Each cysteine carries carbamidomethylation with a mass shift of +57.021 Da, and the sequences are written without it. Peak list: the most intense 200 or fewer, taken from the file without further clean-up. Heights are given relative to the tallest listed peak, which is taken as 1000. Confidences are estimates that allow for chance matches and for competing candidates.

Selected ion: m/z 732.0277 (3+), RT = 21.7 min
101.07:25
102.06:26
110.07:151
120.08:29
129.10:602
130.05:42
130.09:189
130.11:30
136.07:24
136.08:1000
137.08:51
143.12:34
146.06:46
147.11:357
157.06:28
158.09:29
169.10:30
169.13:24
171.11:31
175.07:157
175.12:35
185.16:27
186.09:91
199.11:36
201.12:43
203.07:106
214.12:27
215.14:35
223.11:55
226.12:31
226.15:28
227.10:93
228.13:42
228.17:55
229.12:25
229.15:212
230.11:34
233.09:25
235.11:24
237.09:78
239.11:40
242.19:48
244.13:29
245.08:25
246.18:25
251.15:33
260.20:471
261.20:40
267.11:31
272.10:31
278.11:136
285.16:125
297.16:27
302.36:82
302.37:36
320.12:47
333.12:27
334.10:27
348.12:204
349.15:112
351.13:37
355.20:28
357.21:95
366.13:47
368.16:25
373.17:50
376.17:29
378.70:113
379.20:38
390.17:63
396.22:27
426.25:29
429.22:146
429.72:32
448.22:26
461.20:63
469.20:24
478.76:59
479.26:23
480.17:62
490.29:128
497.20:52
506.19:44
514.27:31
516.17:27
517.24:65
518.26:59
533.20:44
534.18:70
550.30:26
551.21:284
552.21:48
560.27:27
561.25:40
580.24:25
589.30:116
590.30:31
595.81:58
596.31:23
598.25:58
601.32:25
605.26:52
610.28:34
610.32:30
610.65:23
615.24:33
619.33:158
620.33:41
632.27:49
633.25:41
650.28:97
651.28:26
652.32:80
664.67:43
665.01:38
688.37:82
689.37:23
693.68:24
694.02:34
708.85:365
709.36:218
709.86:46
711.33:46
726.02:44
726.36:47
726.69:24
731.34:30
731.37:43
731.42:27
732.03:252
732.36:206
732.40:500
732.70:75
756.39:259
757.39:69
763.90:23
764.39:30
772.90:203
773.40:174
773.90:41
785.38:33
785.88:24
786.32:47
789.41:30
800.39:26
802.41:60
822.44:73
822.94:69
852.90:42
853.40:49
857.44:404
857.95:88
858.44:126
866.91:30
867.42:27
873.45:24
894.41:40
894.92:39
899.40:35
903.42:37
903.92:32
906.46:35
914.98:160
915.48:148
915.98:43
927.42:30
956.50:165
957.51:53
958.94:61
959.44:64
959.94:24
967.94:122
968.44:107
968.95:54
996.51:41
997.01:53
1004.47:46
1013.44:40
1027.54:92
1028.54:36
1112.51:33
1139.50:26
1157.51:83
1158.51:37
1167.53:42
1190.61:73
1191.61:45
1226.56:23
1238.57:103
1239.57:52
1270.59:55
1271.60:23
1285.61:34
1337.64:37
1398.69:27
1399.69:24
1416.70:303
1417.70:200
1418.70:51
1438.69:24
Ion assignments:
147.11	y1 +K
260.20	y2 +I
490.29	y4 +TE
619.33	y5 +E
756.39	y6 +H
378.70	y6^2
857.44	y7 +T
429.22	y7^2
956.50	y8 +V
478.76	y8^2
1027.54	y9 +A
514.27	y9^2
1190.61	y10 +Y
595.81	y10^2
1416.70	y12 +PE
708.85	y12^2
772.90	y13^2 +K
822.44	y14^2 +V
857.95	y15^2 +A
914.98	y16^2 +N
610.32	y16^3
996.51	y17^2 +Y
664.67	y17^3
693.68	y18^3 +S
203.07	b2 +DS
366.13	b3 +Y
480.17	b4 +N
551.21	b5 +A
650.28	b6 +V
1004.47	b9 +KPE
1167.53	b10 +Y
1238.57	b11 +A
1337.64	b12 +V
1438.69	b13 +T
852.90	b15^2 +HE
903.42	b16^2 +T
967.94	b17^2 +E
129.10	y1-18
130.09	y1-17
242.19	y2-18
601.32	y5-18
1398.69	y12-18
763.90	y13-18^2
764.39	y13-17^2
906.46	y16-17^2
348.12	b3-18
533.20	b5-18
534.18	b5-17
632.27	b6-18
633.25	b6-17
711.33	b13-17^2
894.41	b16-18^2
958.94	b17-18^2
175.07	a2
726.02	precursor-18^3
732.03	precursor^3
143.12	int(AV-28)
158.09	int(NA-28)
171.11	int(AV)
186.09	int(NA)
199.11	int(PE-28)
201.12	int(VT)
226.15	int(KP)
227.10	int(PE)
228.17	int(VK)
235.11	int(YA)
239.11	int(TH)
267.11	int(HE)
278.11	int(YN)
285.16	int(NAV)
349.15	int(YNA)
355.20	int(KPE)
368.16	int(THE)
390.17	int(PEY)
448.22	int(YNAV)
461.20	int(PEYA)
469.20	int(THET)
497.20	int(HETE)
518.26	int(KPEY)
560.27	int(PEYAV)
102.06	imm E
110.07	imm H
136.08	imm Y
130.11	y1-18 iso1
137.08	imm Y iso1
261.20	y2 iso1
379.20	y6^2 iso1
429.72	y7^2 iso1
479.26	y8^2 iso1
552.21	b5 iso1
596.31	y10^2 iso1
610.65	y16^3 iso1
620.33	y5 iso1
651.28	b6 iso1
665.01	y17^3 iso1
694.02	y18^3 iso1
709.36	y12^2 iso1
709.86	y12^2 iso2
726.36	precursor-18^3 iso1
726.69	precursor-18^3 iso2
732.36	precursor^3 iso1
732.70	precursor^3 iso2
757.39	y6 iso1
773.40	y13^2 iso1
773.90	y13^2 iso2
822.94	y14^2 iso1
853.40	b15^2 iso1
858.44	y7 iso1
894.92	b16-18^2 iso1
903.92	b16^2 iso1
915.48	y16^2 iso1
915.98	y16^2 iso2
957.51	y8 iso1
959.44	b17-18^2 iso1
959.94	b17-18^2 iso2
968.44	b17^2 iso1
968.95	b17^2 iso2
997.01	y17^2 iso1
1028.54	y9 iso1
1191.61	y10 iso1
1239.57	b11 iso1
1399.69	y12-18 iso1
1417.70	y12 iso1
1418.70	y12 iso2
Rank 1: DSYNAVKPEYAVTHETEIK
P(correct): 0.99
PTMs: none
Monoisotopic mass: 2193.0590 Da
Backbone bonds with an ion: 17 of 18
Observed mass: 2193.061 Da
Residues the ladder does not order: P8-E9

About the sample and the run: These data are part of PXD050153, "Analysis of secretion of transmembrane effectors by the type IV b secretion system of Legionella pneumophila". The specimen is from Legionella pneumophila. enzyme=trypsin. For these measurements the instrument was Q Exactive and fragmentation was done by HCD.